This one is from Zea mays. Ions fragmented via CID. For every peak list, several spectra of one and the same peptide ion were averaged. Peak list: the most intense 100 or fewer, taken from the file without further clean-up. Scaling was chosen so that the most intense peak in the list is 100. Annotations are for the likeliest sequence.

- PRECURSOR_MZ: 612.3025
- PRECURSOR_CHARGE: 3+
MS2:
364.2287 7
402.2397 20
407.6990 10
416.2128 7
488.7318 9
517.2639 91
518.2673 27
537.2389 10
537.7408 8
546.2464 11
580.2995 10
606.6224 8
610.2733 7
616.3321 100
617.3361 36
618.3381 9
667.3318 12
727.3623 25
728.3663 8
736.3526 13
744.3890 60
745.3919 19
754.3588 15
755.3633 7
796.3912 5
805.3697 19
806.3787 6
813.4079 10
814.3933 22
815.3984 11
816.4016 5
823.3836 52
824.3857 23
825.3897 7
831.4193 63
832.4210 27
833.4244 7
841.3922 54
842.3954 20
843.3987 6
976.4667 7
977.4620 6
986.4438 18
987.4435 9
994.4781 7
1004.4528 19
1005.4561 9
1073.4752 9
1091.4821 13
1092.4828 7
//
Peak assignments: y3 +LNR = 402.2397 | y4 +D = 517.2639 | y5 +V = 616.3321 | y6 +Q = 744.3890 | y7 +S = 831.4193 | y7++ = 416.2128 | y8 +Y = 994.4781 | b3 +LLH = 364.2287 | b5 +SE = 580.2995 | b6 +S = 667.3318 | b7 +S = 754.3588 | b8 +S = 841.3922 | b9 +Y = 1004.4528 | b10 +S = 1091.4821 | b10++ = 546.2464 | b11++ +Q = 610.2733 | y6-NH3 = 727.3623 | y7-H2O = 813.4079 | y7-NH3 = 814.3933 | y7-NH3++ = 407.6990 | y8-H2O = 976.4667 | b8-H2O = 823.3836 | b9-H2O = 986.4438 | b10-H2O = 1073.4752 | b10-H2O++ = 537.2389 | precursor-NH3+++ = 606.6224 | y4 13C = 518.2673 | b10-H2O++ 13C = 537.7408 | y5 13C = 617.3361 | y5 13C2 = 618.3381 | y6-NH3 13C = 728.3663 | y6 13C = 745.3919 | b7 13C = 755.3633 | y7-NH3 13C = 815.3984 | y7-NH3 13C2 = 816.4016 | b8-H2O 13C = 824.3857 | b8-H2O 13C2 = 825.3897 | y7 13C = 832.4210 | y7 13C2 = 833.4244 | b8 13C = 842.3954 | b8 13C2 = 843.3987 | y8-H2O 13C = 977.4620 | b9-H2O 13C = 987.4435 | b9 13C = 1005.4561 | b10 13C = 1092.4828
Peptide: LLHSESSSYSQVDLNR [0.99]
PTMs: none
Formula: C77H123N23O29
Share of listed intensity explained: 95%
Bonds covered: 10 of 15